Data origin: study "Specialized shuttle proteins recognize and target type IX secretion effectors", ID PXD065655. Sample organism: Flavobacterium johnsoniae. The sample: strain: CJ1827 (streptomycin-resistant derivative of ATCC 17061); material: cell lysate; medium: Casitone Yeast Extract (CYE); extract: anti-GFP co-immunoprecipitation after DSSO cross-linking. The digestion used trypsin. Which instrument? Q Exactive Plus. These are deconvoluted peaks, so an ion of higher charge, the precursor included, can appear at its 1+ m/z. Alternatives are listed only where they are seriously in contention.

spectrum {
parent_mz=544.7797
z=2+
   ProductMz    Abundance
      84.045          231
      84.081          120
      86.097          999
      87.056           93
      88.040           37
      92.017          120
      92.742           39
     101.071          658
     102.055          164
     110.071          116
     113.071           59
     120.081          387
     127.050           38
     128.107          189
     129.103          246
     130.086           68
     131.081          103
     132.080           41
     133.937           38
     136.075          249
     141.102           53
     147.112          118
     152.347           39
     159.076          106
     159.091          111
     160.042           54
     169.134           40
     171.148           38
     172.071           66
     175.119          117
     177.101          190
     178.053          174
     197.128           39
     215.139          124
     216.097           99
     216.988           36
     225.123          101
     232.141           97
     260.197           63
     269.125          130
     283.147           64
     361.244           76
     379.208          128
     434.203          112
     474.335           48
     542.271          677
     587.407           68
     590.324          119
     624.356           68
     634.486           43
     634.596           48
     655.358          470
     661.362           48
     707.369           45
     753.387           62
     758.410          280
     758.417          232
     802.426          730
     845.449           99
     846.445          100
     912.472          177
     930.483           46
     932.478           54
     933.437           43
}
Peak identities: y1 at 175.119; y2 at 232.141; y3 at 379.208; y4 at 542.271; y5 at 655.358; y6 at 802.426; y7 at 930.483; b2 at 159.076; b4 at 434.203; b3-18 at 269.125; a2 at 131.081; internal SQ at 216.097; immonium Q-17 at 84.045; immonium L/I at 86.097; immonium Q at 101.071; immonium F at 120.081; immonium Y at 136.075
Putative peptide: ASQFIYFGR (prob. 99%)
Elemental formula: C52H73N13O13
Error: -0.2 ppm
Bond coverage: 7 of 8
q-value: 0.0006
From protein: Uncharacterized protein (SAMN05444388_11023, A0A1M5SJM9)
Order not fixed by the main ion series: A1-S2